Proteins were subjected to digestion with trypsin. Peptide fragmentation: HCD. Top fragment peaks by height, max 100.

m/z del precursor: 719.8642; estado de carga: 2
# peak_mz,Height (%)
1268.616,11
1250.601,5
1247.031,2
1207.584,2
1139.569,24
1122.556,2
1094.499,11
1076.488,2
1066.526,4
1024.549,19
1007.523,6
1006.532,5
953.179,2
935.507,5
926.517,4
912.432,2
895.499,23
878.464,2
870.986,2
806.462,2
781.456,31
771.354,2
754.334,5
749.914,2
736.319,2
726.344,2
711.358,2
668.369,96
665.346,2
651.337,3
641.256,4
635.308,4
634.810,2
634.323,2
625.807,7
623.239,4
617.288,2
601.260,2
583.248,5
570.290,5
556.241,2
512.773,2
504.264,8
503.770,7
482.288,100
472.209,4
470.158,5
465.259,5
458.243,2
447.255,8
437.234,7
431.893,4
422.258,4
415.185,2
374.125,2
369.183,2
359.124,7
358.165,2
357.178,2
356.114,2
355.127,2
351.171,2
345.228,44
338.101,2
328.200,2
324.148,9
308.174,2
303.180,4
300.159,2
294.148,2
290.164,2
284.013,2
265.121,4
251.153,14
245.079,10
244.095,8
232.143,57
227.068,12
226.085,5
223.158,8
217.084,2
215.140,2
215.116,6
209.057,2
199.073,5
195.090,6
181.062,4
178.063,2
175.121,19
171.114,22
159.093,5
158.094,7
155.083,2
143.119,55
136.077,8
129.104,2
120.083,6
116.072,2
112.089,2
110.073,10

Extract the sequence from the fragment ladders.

The precursor has m/z 719.8642 and charge 2+, which gives a neutral mass of 1437.714 Da.

The y-ion series, read from the C-terminus, with a start of 19.018 (water plus a proton):
y1 175.121: +156.103 = R
y2 232.143: +57.022 = G
y3 345.228: +113.085 = L/I
y4 482.288: +137.060 = H
y5 668.369: +186.081 = W
y6 781.456: +113.087 = L/I
y7 895.499: +114.043 = N
y8 1024.549: +129.050 = a mass that would fit E
y9 1139.569: +115.020 = D
y10 1268.616: +129.047 = E
From: last y ion; to: whole peptide (MH+); difference: 170.11 = a gap that could be A + V, or G + L/I

b series, read from the N-terminus, starting from a proton (1.007):
b2 171.114: +170.107 = a gap that could be A + V, or G + L/I
b3 300.159: +129.045 = E
b4 415.185: +115.026 = D
b 771.354: +356.169 = an unread stretch
b 1094.499: +323.145 = a gap that could be H + W
b 1207.584: +113.085 = L/I
MH+ less water exceeds the last b ion by 213.13, corresponding to a gap that could be G + R, or N + V

From these steps alone: <gap 170.107>ED<gap 129.050>NLWHLGR. L stands for leucine or isoleucine, which have the same mass.

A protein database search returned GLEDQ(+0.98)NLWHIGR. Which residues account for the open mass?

170.107 = GL (calculated 170.106)
129.050 = Q(+0.98) (calculated 129.043)
Calculated mass 1437.700 Da; observed 1437.714 Da.

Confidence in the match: 0.99
Fragment ions: 482.288 y4, 668.369 y5, 232.143 y2, 143.119 a2, 345.228 y3, 781.456 y6, 1139.569 y9, 895.499 y7, 171.114 b2, 175.121 y1, 1024.549 y8, 251.153 internal-HI, 227.068 internal-ED-H2O, 1268.616 y10, 1094.499 b9, 245.079 internal-ED, 110.073 imm. H, 324.148 internal-WH, 223.158 internal-HI-CO, 504.264 y8-NH3^2, 244.095 internal-Q(+0.98)N, 437.234 internal-LWH, 359.124 internal-DQ(+0.98)N, 158.094 y1-NH3, 625.807 y10-H2O^2, 215.116 y2-NH3, 1007.523 y8-NH3, 754.334 b7-NH3, 570.290 y9^2, 465.259 y4-NH3, 159.093 imm. W, 1250.601 y10-H2O, 472.209 internal-DQ(+0.98)NL, 651.337 y5-NH3, 415.185 b4, 771.354 b7, 711.358 p-NH3^2, 1207.584 b10, 356.114 internal-EDQ(+0.98)-H2O, 358.165 internal-LED, 1076.488 b9-H2O, 300.159 b3, 374.125 internal-EDQ(+0.98), 357.178 internal-Q(+0.98)NL, 878.464 y7-NH3, 512.773 y8^2, 634.810 y10^2, 308.174 internal-HIG, 217.084 internal-ED-CO, 112.089 imm. R-NH3, 328.200 y3-NH3